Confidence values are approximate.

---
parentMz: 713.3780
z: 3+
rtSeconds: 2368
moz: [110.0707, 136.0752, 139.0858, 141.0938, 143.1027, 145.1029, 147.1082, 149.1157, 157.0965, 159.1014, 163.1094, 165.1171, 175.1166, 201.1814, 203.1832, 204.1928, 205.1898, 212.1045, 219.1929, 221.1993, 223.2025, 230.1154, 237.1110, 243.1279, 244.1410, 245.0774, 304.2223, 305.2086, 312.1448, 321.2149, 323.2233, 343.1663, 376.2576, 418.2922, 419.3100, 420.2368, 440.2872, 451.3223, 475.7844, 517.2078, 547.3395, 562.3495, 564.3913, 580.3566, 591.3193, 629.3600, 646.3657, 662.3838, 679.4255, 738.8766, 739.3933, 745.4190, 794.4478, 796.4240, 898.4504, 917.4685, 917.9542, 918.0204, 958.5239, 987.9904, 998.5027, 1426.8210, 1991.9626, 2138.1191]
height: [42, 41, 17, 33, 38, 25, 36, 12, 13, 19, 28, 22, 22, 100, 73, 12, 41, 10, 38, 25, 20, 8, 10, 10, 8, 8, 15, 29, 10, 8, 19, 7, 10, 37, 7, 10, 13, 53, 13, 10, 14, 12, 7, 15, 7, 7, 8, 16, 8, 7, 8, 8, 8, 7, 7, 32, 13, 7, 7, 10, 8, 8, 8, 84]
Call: (+304.21)-LEDTYFDRDVEK(+304.21)
Probability correct: 99%
Not ruled out: none found
Mods: an iTRAQ 8-plex tag on the N-terminus and an iTRAQ 8-plex tag on K12
Elemental formula: C81[13C]14H148N22[15N]2O31
Calculated mass: 2137.1153 Da
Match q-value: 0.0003
From protein: Hydroxymethylglutaryl-CoA synthase, cytoplasmic (HMGCS1, Q01581)
Residues: 306-317
Species: Homo sapiens
Peak labels:
ion	m/z
parent+	2138.1191
y1+	451.3223
immonium Y	136.0752
b1+	418.2922
tag ion	305.2086
y2+	580.3566
b2+	547.3395
y5++	475.7844
y2-H2O+	562.3495
y3+	679.4255
y4+	794.4478
y9++	738.8766

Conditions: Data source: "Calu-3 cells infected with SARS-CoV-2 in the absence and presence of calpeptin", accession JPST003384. Origin (species): Homo sapiens. Digested with trypsin. Measurements were performed with TripleTOF 5600 as the instrument.